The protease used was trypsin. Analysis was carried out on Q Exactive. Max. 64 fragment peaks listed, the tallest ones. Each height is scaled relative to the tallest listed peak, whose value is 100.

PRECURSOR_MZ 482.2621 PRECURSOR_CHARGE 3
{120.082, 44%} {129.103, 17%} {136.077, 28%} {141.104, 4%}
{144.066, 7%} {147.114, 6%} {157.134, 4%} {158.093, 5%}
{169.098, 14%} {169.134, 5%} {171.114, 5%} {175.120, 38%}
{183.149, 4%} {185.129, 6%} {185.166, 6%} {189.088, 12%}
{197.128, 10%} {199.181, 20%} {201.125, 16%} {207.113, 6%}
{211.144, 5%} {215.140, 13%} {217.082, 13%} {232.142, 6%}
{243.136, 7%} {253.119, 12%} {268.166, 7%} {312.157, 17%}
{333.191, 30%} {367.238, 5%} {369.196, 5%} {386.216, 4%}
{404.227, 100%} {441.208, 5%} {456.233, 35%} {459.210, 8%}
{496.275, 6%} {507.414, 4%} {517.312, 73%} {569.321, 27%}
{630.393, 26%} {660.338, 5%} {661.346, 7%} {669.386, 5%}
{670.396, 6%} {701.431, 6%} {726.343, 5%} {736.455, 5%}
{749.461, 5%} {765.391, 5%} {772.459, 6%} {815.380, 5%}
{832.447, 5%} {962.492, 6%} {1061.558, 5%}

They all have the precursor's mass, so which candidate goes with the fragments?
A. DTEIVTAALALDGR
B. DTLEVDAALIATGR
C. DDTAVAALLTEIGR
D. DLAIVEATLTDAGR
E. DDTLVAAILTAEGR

It's B: DTLEVDAALIATGR.

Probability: 99%
Ion assignments: 157.13: internal AL-CO | 158.09: y1-NH3 | 175.12: y1 | 185.13: internal AL | 189.09: a2 | 197.13: internal TL-H2O | 215.14: internal TL | 217.08: b2 | 232.14: y2 | 243.14: internal LE | 312.16: b3-H2O | 333.19: y3 | 386.22: y4-H2O | 404.23: y4 | 459.21: b4 | 517.31: y5 | 630.39: y6 | 701.43: y7 | 726.34: b7-H2O | 772.46: y8 | 815.38: b8